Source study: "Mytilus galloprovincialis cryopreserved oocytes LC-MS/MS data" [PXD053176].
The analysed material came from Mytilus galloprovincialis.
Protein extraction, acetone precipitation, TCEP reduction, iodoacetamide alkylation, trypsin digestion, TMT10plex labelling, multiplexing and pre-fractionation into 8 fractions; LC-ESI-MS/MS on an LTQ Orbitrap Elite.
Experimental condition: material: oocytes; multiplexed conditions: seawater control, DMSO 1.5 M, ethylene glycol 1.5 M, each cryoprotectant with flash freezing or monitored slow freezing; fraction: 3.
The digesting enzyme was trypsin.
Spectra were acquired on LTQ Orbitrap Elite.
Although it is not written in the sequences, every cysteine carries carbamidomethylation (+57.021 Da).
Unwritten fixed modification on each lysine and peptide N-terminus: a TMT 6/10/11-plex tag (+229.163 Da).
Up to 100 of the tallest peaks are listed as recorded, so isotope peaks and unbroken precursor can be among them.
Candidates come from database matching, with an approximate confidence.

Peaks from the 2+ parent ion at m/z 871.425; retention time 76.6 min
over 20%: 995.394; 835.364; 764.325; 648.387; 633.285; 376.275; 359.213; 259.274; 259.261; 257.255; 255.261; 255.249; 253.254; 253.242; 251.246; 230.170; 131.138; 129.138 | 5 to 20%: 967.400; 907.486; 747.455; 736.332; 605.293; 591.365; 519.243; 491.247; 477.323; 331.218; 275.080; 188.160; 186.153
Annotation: y1 376.28; y2 477.32; y3 591.37; y4 648.39; y5 747.46; y6 907.49; b1 359.21; b2 519.24; b3 633.29; b4 764.33; b5 835.36; b6 995.39; a1 331.22; a2 491.25; a3 605.29; a4 736.33; a6 967.40; whole tag 230.17; reporter 129.14; reporter 131.14
Peptide: ECNMACVGNTK (prob. 99%)
Modified residues: only the fixed ones | Calculated monoisotopic mass: 1740.8363 Da | Backbone bonds with an ion: 10 of 10 | Source protein: CSMD (MGAL_10B076815, A0A8B6GEX6) | Taxon: Mytilus galloprovincialis | Stretches of unproven order: none